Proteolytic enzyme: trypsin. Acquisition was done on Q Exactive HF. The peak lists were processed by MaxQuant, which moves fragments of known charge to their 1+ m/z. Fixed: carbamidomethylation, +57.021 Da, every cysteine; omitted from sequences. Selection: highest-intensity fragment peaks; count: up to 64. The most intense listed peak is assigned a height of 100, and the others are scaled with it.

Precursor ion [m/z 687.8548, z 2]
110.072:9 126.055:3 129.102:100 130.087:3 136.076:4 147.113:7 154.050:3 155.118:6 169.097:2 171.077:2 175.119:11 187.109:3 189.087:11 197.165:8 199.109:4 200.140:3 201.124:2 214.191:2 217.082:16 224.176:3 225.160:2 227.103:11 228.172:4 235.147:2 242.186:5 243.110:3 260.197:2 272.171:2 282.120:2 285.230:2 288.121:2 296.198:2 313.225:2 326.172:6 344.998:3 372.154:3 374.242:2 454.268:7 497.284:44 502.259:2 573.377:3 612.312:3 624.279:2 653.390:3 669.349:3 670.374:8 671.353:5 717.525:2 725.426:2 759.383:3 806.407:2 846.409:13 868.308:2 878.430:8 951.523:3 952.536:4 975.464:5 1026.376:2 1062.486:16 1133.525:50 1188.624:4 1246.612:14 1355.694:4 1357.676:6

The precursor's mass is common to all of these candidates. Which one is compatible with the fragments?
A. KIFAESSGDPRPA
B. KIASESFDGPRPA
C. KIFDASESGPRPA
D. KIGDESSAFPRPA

B fits best. Matching the b and y ions to the spectrum gives 6 for A, 12 for B, 7 for C and 5 for D.

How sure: 99%
Fragment annotation:
1133.53 y11
497.28 y5
1062.49 y10
1246.61 y12
846.41 y8
878.43 b8
975.46 y9
242.19 b2
187.11 y2
224.18 b2-H2O
612.31 y6
759.38 y7
225.16 b2-NH3
313.23 b3
169.10 y2-H2O
214.19 a2
288.12 ASE internal
285.23 a3
296.20 b3-NH3